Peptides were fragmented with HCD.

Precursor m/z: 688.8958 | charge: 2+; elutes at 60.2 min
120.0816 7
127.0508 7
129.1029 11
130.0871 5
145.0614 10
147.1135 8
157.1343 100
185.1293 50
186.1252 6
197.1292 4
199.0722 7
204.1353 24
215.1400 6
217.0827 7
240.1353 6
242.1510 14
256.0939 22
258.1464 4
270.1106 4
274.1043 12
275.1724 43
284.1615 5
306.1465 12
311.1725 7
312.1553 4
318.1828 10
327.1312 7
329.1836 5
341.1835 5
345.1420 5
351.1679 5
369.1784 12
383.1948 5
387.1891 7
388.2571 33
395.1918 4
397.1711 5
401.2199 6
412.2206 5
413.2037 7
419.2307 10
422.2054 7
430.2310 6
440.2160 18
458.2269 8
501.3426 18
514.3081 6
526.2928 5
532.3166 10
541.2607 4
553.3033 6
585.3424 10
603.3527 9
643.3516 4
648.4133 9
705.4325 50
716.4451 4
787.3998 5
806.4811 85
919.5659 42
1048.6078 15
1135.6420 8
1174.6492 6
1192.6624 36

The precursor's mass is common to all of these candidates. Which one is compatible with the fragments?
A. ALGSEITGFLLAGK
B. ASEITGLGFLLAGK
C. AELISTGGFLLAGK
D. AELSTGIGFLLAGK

It's A: ALGSEITGFLLAGK.

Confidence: confident
Ions assigned: y1 = 147.1135; y2 = 204.1353; y3 = 275.1724; y4 = 388.2571; y5 = 501.3426; y6 = 648.4133; y7 = 705.4325; y8 = 806.4811; y9 = 919.5659; y10 = 1048.6078; y11 = 1135.6420; y12 = 1192.6624; b2 = 185.1293; b3 = 242.1510; b4 = 329.1836; b5 = 458.2269; y1-18 = 129.1029; y1-17 = 130.0871; y2-18 = 186.1252; y3-17 = 258.1464; y12-18 = 1174.6492; b4-18 = 311.1725; b5-18 = 440.2160; b6-18 = 553.3033; a2 = 157.1343; a5 = 430.2310; int GS-18 = 127.0508; int GS = 145.0614; int IT-18 = 197.1292; int SE-18 = 199.0722; int IT = 215.1400; int SE = 217.0827; int GSE-18 = 256.0939; int GSE = 274.1043; int TGF = 306.1465; int GFL = 318.1828; int LGSE = 387.1891; int ITGF = 419.2307; imm. F = 120.0816